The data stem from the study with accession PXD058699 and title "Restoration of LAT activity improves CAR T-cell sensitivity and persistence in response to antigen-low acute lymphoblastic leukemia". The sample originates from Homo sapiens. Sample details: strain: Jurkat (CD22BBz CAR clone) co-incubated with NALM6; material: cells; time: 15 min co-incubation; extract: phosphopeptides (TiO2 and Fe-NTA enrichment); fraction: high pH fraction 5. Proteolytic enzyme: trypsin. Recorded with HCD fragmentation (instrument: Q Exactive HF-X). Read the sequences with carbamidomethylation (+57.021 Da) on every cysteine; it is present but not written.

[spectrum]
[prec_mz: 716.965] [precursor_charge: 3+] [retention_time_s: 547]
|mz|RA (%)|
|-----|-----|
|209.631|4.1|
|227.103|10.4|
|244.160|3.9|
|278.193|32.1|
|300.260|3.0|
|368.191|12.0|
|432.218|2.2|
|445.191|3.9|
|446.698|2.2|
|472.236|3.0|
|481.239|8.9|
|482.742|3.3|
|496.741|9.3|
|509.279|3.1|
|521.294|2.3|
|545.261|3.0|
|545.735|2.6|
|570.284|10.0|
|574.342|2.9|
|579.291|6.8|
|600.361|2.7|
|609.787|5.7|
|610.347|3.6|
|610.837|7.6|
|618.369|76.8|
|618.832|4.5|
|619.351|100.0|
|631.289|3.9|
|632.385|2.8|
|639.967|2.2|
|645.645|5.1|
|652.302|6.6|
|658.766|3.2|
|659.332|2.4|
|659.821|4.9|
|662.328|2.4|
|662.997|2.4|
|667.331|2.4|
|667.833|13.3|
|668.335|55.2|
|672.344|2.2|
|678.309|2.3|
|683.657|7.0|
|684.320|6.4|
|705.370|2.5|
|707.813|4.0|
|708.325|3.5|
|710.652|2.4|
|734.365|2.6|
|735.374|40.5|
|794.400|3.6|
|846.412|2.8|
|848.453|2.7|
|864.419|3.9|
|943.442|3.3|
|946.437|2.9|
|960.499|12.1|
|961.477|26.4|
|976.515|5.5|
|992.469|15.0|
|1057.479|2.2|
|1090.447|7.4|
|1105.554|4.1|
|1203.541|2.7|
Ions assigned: 509.279 [y4]; 735.374 [y6 +PE]; 368.191 [y6++]; 864.419 [y7 +E]; 961.477 [y8 +P]; 481.239 [y8++]; 446.698 [b7++]; 846.412 [y7-H2O]; 472.236 [y8-H2O++]; 794.400 [b7-H3PO4]; 1090.447 [b9-H3PO4]
Sequence: R(+6)K(+4)AEDS(ph)DS(ph)EPEPEDNVR(+6) (90%)
Modified residues: a heavy SILAC label on R1, a SILAC label on K2, phosphorylation on S6, phosphorylation on S8 and a heavy SILAC label on R17 | Molecular formula: C66[13C]12H123[2H]4N25O41P2 | Theoretical neutral mass: 2147.8750 Da | Intensity explained: 19% | Cleavages seen: 5 of 16 | Protein match: 5'-3' exoribonuclease 2 (XRN2, Q9H0D6) | Location: 494-510 | Species: Homo sapiens | Observed mass: 2147.873 Da